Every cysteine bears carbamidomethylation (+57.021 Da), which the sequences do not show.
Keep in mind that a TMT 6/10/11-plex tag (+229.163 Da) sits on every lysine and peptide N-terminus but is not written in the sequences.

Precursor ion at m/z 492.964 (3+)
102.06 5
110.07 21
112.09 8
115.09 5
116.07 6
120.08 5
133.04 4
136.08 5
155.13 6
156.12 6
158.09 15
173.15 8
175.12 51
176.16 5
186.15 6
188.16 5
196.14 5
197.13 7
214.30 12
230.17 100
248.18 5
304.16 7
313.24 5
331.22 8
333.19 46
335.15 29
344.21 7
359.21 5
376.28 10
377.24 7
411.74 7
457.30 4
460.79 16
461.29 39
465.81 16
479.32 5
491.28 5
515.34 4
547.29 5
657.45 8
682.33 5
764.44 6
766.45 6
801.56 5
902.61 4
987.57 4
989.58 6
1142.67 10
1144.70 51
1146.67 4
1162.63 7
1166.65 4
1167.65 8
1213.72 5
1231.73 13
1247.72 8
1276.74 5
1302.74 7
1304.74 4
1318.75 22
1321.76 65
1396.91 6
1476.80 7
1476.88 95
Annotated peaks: 175.12 y1 | 333.19 y3 | 547.29 y5 | 1146.67 y8 | 331.22 b1 | 801.56 b3 | 465.81 b4 2+ | 515.34 b5 2+ | 1144.70 b6 | 1231.73 b7 | 158.09 y1-NH3 | 1213.72 b7-H2O | 1476.88 precursor | 102.06 immonium E | 112.09 immonium R-NH3 | 230.17 tag ion
Best match: TIKEVDSAR
Probability correct: 99%
Explained intensity: 49%
Bond coverage: 7 of 8
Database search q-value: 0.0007
Protein: Fanconi anemia group J protein (BRIP1, Q9BX63)
Position in protein: 1175-1183
Taxon: Homo sapiens

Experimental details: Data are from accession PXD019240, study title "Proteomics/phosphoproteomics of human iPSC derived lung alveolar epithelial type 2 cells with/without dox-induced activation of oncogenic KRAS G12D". The sample under study is from Homo sapiens. Sample details: strain: iPSC line with NKX2-1 GFP and SFTPC tdTomato reporters; material: iPSC-derived alveolar epithelial type 2 cells; genotype: doxycycline-inducible KRAS G12D in AAVS1; extract: whole proteome; tmt mix: doxycycline vs vehicle. Proteins were digested with trypsin. Run on Q Exactive HF-X. Where isotope peaks gave a fragment's charge, it was converted to its singly charged m/z.